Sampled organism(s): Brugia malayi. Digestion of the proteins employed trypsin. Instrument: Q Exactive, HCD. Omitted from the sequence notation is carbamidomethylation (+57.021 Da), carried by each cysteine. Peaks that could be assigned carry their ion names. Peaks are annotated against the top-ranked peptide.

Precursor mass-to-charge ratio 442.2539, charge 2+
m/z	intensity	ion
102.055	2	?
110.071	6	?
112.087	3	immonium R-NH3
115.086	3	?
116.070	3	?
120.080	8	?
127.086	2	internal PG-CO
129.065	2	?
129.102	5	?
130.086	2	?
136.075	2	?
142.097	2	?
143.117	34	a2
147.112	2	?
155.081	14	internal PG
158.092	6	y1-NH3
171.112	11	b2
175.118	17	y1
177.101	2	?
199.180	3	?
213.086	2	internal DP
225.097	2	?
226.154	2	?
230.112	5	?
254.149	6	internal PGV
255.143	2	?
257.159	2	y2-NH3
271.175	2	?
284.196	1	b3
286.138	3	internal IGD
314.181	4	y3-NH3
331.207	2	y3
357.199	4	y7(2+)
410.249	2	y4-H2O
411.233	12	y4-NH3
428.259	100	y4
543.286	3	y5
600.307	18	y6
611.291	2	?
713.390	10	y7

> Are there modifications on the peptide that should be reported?
None.

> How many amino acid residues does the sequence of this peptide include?
Residue count: 9.

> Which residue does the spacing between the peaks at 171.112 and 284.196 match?
The difference is 113.084, which corresponds to leucine or isoleucine (L/I), residue mass 113.084.

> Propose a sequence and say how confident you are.
GLIGDPGVR
How sure: 99%

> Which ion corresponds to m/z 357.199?
The peak at m/z 357.199 is the ion y7(2+), which here means the last 7 residues (IGDPGVR), charge 2+.

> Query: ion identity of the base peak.
The ion y4 gives the peak at m/z 428.259; it corresponds to the last 4 residues (PGVR), charge 1+.

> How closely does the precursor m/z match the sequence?
Calculated m/z: 442.2534; error: +1.1 ppm.

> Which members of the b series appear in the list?
b2 and b3.